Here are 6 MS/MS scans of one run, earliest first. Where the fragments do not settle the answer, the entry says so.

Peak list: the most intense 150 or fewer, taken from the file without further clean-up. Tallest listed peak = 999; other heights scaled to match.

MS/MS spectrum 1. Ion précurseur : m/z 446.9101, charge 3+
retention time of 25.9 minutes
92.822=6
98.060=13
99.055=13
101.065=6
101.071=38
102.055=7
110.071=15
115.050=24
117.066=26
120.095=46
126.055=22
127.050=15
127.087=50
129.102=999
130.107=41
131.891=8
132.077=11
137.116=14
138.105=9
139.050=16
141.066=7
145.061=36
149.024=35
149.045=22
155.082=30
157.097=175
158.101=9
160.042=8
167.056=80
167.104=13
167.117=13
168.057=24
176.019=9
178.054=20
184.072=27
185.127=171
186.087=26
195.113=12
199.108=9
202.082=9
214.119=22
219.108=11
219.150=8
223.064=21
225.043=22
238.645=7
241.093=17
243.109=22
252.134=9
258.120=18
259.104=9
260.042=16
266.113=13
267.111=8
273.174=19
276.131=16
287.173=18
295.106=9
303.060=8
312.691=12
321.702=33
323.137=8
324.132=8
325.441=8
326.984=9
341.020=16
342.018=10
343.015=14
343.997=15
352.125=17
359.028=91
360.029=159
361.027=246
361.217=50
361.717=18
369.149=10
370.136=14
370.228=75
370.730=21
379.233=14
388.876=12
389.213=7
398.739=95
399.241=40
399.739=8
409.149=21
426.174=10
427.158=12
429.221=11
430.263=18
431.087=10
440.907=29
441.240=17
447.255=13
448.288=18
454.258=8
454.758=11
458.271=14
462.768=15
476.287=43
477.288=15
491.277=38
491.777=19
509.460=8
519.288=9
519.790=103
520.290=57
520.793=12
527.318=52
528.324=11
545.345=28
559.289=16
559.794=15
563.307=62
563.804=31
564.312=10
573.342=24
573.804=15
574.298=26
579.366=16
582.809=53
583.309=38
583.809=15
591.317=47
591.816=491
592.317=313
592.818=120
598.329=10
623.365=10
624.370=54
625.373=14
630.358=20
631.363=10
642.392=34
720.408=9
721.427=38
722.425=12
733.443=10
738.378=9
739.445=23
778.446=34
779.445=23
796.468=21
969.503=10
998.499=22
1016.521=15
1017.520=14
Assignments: {"101.07": "immonium Q", "115.05": "int(GG)", "117.07": "int(GS-CO)", "127.05": "int(GS-H2O)", "127.09": "int(GP-CO)", "129.10": "a2", "130.11": "a2 iso1", "145.06": "int(GS)", "155.08": "int(GP)", "157.10": "b2", "158.10": "b2 iso1", "167.12": "y1-H2O", "184.07": "int(GSG-H2O)", "185.13": "y1", "186.09": "int(GQ)", "195.11": "int(PP)", "202.08": "int(GSG)", "214.12": "b3", "243.11": "int(GGQ)", "252.13": "int(GPP)", "259.10": "int(GSGG)", "273.17": "y4²⁺", "321.70": "y5²⁺", "370.23": "y6²⁺", "370.73": "y6²⁺ iso1", "398.74": "y7²⁺", "399.24": "y7²⁺ iso1", "399.74": "y7²⁺ iso2", "440.91": "p-H2O³⁺", "441.24": "p-H2O³⁺ iso1", "454.26": "y8-NH3²⁺", "462.77": "y8²⁺", "491.28": "y9²⁺", "491.78": "y9²⁺ iso1", "519.79": "y10²⁺", "520.29": "y10²⁺ iso1", "520.79": "y10²⁺ iso2", "545.35": "y4", "563.31": "y11²⁺", "563.80": "y11²⁺ iso1", "582.81": "y12-H2O²⁺", "583.31": "y12-H2O²⁺ iso1", "583.81": "y12-H2O²⁺ iso2", "591.82": "y12²⁺", "592.32": "y12²⁺ iso1", "592.82": "y12²⁺ iso2", "642.39": "y5", "739.45": "y6", "796.47": "y7"}
Candidates, best first:
1) GVGSGGQGPPPPR(+10.01)R(+10.01) 99%
PTMs: a heavy SILAC label on R13 and a heavy SILAC label on R14 | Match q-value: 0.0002 | Protein: Protein PRRC2A (PRRC2A, P48634) | Order not shown by the fragments: G1-V2, P11-R13

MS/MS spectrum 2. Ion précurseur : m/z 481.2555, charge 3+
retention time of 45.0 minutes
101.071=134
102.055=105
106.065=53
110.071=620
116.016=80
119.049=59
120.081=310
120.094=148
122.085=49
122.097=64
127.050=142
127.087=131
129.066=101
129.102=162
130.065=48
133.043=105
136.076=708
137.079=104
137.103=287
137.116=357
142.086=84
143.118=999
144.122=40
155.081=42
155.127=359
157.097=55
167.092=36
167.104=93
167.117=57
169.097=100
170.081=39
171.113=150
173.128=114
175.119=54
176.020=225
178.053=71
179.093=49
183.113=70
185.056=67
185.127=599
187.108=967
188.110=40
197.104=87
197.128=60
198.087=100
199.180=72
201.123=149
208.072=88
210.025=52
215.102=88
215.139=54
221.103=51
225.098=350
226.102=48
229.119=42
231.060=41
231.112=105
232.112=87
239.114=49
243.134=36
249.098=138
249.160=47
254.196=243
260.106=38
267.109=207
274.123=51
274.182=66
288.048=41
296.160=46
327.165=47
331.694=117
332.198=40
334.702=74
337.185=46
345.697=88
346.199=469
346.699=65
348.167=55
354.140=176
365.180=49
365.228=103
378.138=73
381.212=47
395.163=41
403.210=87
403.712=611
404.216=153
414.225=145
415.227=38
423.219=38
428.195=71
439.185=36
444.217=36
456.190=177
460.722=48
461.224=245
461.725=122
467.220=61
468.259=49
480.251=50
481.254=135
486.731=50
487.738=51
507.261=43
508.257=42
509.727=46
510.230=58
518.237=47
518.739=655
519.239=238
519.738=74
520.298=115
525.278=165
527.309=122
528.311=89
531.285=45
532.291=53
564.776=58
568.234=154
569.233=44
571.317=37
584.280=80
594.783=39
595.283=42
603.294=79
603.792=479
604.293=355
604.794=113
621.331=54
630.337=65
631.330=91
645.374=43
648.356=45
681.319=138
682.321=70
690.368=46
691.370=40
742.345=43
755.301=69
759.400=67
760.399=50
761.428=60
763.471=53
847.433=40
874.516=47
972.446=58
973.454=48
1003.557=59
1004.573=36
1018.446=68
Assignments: {"101.07": "immonium Q", "102.06": "immonium E", "110.07": "immonium H", "137.12": "y1-H2O", "155.13": "y1", "187.11": "a2", "188.11": "a2 iso1", "215.10": "b2", "254.20": "y2", "365.23": "y3-H2O", "481.25": "p³⁺", "520.30": "y4", "568.23": "b5", "569.23": "b5 iso1", "594.78": "b10²⁺", "595.28": "b10²⁺ iso1", "630.34": "y5-H2O", "631.33": "y5-NH3", "648.36": "y5", "681.32": "b6", "682.32": "b6 iso1", "761.43": "y6", "874.52": "y7", "1003.56": "y8"}
Candidates, best first:
1) DVSHEIIQHEVK(+8.01) 80%

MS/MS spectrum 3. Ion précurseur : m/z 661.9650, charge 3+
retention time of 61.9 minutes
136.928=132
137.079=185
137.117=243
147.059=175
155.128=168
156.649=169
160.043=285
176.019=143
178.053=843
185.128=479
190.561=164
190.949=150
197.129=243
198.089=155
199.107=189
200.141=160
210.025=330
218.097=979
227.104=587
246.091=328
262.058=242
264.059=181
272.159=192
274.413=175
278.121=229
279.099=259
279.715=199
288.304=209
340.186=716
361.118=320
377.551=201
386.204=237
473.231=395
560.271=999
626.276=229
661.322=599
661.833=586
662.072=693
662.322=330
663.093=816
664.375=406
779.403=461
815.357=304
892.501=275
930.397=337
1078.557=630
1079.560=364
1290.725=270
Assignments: {"185.13": "y1", "272.16": "y2", "340.19": "b3", "386.20": "y3", "473.23": "y4", "560.27": "y5", "815.36": "y8-NH3", "930.40": "y9-NH3"}
Candidates, best first:
1) LPEIEEYYDGNTSSNSR(+10.01) 90%
PTMs: a heavy SILAC label on R17 | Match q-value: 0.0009 | Protein: ATP-dependent RNA helicase DDX50 (DDX50, Q9BQ39) | Order not shown by the fragments: L1-E3, I4-T12

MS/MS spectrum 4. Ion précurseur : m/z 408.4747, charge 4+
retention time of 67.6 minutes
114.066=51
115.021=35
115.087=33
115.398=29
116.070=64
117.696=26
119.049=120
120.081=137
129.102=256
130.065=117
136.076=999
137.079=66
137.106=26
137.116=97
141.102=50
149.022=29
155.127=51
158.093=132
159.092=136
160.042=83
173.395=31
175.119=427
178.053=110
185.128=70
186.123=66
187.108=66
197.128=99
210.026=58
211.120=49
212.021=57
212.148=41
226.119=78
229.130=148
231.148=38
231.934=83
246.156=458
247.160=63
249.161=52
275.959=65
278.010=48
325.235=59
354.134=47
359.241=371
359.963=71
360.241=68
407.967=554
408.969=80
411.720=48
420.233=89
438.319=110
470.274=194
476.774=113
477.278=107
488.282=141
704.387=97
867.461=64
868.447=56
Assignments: {"120.08": "immonium F", "136.08": "immonium Y", "137.08": "immonium Y iso1", "158.09": "y1-NH3", "159.09": "immonium W", "175.12": "y1", "185.13": "int(IA)", "186.12": "b1", "229.13": "y2-NH3", "246.16": "y2", "247.16": "y2 iso1", "359.24": "y3", "360.24": "y3 iso1", "470.27": "y4-H2O", "488.28": "y4", "704.39": "b5"}
Candidates, best first:
1) (+57.02)-KFWGKYLYEIAR 85%
PTMs: carbamidomethylation on the N-terminus | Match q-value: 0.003 | Protein: Albumin (ALB, P02769) | Order not shown by the fragments: F2-K5, Y6-Y8

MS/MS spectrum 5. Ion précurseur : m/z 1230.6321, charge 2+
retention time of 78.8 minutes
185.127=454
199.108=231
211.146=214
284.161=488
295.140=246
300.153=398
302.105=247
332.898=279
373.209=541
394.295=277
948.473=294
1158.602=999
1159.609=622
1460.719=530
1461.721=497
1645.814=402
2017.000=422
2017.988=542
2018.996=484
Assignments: {"185.13": "y1", "199.11": "int(PT)", "211.15": "int(PI)", "284.16": "b3-H2O", "300.15": "y2", "373.21": "b4", "948.47": "y8", "1158.60": "y10", "1159.61": "y10 iso1", "1460.72": "y13", "1461.72": "y13 iso1", "2017.00": "y19", "2017.99": "y19 iso1", "2019.00": "y19 iso2"}
Candidates, best first:
1) STIAAPTSSALSSQPIFTTAIDDR(+10.01) 90%
PTMs: a heavy SILAC label on R24 | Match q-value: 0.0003 | Protein: Eukaryotic translation initiation factor 4 gamma 3 (EIF4G3, O43432) | Order not shown by the fragments: S1-A4, P6-L11, S12-Q14, P15-I16, F17-D22

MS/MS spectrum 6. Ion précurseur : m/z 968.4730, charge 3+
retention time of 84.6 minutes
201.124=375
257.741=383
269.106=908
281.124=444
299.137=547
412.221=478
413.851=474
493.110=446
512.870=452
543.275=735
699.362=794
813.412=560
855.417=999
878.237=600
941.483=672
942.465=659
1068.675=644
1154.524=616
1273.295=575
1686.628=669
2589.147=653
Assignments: {"269.11": "b2", "281.12": "int(PSN-H2O)", "299.14": "int(PSN)", "412.22": "int(PSNI)", "543.28": "y5", "699.36": "y7", "813.41": "y8", "855.42": "b8"}
Candidates, best first:
1) MHPALSAFPSNIFYEGSLQNGVTAADR(+10.01) 60%

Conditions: Taxonomy: Homo sapiens. The study identifies proteins bound to the translation initiation factor eIF4A1 in HEK293 cells. Lysates from unlabelled naive cells and heavy-labelled cells expressing SBP-tagged eIF4A1 were subjected to streptavidin pulldown and pooled for a single SILAC LC-MS/MS analysis. SILAC labelling (light naive, heavy SBP-eIF4A1); streptavidin pulldown from lysates; pulldowns pooled; LC-MS/MS on Q Exactive. Sample details: strain: HEK293; material: cells; extract: streptavidin pulldown; silac mix: light naive cells vs heavy SBP-tagged eIF4A1-expressing cells. The digesting enzyme was trypsin. The experiment used Q Exactive as its mass spectrometer.